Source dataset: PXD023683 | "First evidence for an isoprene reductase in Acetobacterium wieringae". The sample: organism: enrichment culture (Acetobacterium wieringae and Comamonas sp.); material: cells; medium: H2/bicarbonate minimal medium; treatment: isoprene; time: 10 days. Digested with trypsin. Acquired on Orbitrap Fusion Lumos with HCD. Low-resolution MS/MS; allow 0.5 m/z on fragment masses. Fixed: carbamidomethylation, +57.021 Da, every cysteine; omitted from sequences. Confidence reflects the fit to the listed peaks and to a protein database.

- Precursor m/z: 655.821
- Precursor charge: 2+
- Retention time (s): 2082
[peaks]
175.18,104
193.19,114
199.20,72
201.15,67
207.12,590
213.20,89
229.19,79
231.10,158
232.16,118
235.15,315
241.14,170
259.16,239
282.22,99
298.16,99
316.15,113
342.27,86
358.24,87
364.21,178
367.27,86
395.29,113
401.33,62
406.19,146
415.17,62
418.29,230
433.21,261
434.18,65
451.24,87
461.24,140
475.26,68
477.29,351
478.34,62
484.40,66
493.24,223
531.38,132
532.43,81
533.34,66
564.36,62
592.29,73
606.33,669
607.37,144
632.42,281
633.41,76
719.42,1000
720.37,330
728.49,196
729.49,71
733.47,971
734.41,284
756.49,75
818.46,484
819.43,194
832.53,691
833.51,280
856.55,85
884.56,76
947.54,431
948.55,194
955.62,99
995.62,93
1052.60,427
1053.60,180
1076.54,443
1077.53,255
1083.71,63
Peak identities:
y1 +R: 175.18
y2 +G: 232.16
y3 +W: 418.29
y4 +I: 531.38
y5 +T: 632.42
y6 +T: 733.47
y6++: 367.27
y7 +V: 832.53
y8 +Y: 995.62
y9 +G: 1052.60
b2 +EE: 259.16
b3 +G: 316.15
y3-NH3: 401.33
b2-H2O: 241.14
b3-H2O: 298.16
b4-H2O: 461.24
a2: 231.10
a4: 451.24
y5 13C: 633.41
y6 13C: 734.41
y7 13C: 833.51
y9 13C: 1053.60
Sequence: EEGYVTTIWGR (prob. 0.99)
Chemical formula: C59H87N15O19 | Bonds covered: 9 of 10 | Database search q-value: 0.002 | Precursor neutral mass: 1309.627 Da | Order taken from the database: none